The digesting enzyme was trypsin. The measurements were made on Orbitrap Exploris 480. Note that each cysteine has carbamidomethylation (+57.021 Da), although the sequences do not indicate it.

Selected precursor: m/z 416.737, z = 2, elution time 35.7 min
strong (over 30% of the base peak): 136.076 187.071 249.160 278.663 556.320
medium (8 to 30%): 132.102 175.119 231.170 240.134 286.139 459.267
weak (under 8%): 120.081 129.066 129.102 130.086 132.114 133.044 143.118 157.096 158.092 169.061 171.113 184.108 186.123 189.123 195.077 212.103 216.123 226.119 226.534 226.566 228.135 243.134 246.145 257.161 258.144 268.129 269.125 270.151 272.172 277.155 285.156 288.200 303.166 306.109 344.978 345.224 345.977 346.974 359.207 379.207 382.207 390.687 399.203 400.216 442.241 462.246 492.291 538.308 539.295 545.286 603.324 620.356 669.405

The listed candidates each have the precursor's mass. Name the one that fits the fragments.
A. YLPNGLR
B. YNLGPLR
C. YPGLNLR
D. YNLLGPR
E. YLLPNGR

A - YLPNGLR. Ion types: b and y; matched: 8 for A, 3 for B, 3 for C, 3 for D and 5 for E.

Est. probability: 0.99
Ion assignments:
136.08 → Imm-Y
143.12 → int. GL-CO
158.09 → y1-NH3
171.11 → int. GL
175.12 → y1
184.11 → int. PN-CO
212.10 → int. PN
249.16 → a2
269.13 → int. PNG
270.15 → y5-NH3^2+
277.16 → b2
278.66 → y5^2+
285.16 → int. NGL
288.20 → y2
345.22 → y3
382.21 → int. LPNG
442.24 → y4-NH3
459.27 → y4
539.30 → y5-NH3
556.32 → y5
669.41 → y6